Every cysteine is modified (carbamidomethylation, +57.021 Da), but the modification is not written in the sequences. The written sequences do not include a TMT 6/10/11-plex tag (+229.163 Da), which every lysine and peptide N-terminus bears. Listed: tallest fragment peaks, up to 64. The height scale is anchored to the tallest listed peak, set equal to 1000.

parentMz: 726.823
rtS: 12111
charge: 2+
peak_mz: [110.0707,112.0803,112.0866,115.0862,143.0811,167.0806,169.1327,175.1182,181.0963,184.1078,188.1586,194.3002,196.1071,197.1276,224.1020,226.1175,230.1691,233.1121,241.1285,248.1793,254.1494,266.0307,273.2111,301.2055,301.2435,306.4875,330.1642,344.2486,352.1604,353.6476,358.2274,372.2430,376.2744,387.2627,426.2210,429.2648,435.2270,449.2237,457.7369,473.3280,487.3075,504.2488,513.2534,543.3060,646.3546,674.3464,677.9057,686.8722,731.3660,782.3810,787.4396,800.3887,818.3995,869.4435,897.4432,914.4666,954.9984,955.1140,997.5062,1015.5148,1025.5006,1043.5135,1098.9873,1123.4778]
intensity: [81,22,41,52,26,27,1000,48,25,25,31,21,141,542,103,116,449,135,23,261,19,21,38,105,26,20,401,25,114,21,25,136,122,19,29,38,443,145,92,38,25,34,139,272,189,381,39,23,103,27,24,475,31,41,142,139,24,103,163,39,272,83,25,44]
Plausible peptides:
  AAGGGMGS(+79.97)PQPVD 0.99
Modified residues: phosphorylation on S8
Monoisotopic mass: 1451.6319 Da
Intensity explained: 41%
Bonds covered: 8 of 12
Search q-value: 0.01
Fragment matches: 230.1691 -> cleaved tag | 233.1121 -> y2 | 273.2111 -> a1 | 301.2055 -> b1 | 330.1642 -> y3 | 344.2486 -> a2 | 372.2430 -> b2 | 429.2648 -> b3 | 543.3060 -> b5 | 646.3546 -> a6 | 674.3464 -> b6 | 731.3660 -> b7 | 800.3887 -> b8-H3PO4 | 897.4432 -> b9-H3PO4 | 1025.5006 -> b10-H3PO4 | 1123.4778 -> b10

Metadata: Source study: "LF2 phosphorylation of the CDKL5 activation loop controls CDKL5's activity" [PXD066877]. Material from Chlamydomonas reinhardtii was analysed. Experimental condition: method: TMT 6-plex, Q Exactive Plus. Digestion: trypsin. MS2 fragmentation method: HCD.